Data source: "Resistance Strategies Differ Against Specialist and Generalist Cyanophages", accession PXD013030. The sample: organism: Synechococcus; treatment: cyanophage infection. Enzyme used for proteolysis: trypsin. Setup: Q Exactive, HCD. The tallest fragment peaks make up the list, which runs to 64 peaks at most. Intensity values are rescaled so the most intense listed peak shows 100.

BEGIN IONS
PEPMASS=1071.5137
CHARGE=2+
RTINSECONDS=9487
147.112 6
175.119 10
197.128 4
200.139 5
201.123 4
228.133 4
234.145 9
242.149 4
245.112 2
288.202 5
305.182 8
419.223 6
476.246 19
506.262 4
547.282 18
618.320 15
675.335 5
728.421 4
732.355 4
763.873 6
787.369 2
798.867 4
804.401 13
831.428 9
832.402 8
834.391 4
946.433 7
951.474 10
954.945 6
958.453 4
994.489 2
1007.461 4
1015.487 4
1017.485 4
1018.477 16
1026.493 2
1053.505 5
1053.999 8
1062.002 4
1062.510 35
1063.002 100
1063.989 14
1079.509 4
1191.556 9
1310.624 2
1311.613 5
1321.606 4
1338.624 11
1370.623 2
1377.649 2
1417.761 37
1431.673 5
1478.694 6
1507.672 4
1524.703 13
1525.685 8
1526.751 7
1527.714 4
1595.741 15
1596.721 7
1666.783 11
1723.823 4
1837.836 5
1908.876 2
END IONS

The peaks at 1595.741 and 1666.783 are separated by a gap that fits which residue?
Subtraction gives 71.042, which matches the residue mass of alanine (A) (71.037).

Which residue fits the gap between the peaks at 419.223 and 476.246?
Observed 57.023, residue mass 57.021, matched to glycine (G).

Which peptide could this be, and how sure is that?
QVC(+57.02)LDRYQQFWAAGNASK
Match confidence: 99%
Competing matches: none found

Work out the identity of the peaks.
precursor-NH3++ 1063.002, precursor-H2O++ 1062.510, y5 476.246, y6 547.282, b12 1595.741, y7 618.320, y8 804.401, b11 1524.703, b10 1338.624, b13 1666.783, y9 951.474, b9 1191.556, y2 234.145, y3 305.182, b16-NH3++ 946.433, y13 1526.751, y4 419.223, y13++ 763.873, b16++ 954.945, y1 147.112, a2 200.139, b15 1837.836, b10-NH3 1321.606, b11-NH3 1507.672, b2 228.133, y10 1079.509, b14 1723.823, y8-NH3 787.369, a10 1310.624, b16 1908.876

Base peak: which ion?
It is precursor-NH3++ at m/z 1063.002: the whole peptide after loss of ammonia.

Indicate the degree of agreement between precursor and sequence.
That is an error of +0.7 ppm, since the calculated m/z is 1071.5129.

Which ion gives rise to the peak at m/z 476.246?
The m/z 476.246 peak is y5, meaning the last 5 residues (GNASK), charge 1+.

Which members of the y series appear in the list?
y1, y2, y3, y4, y5, y6, y7, y8, y9, y10 and y13.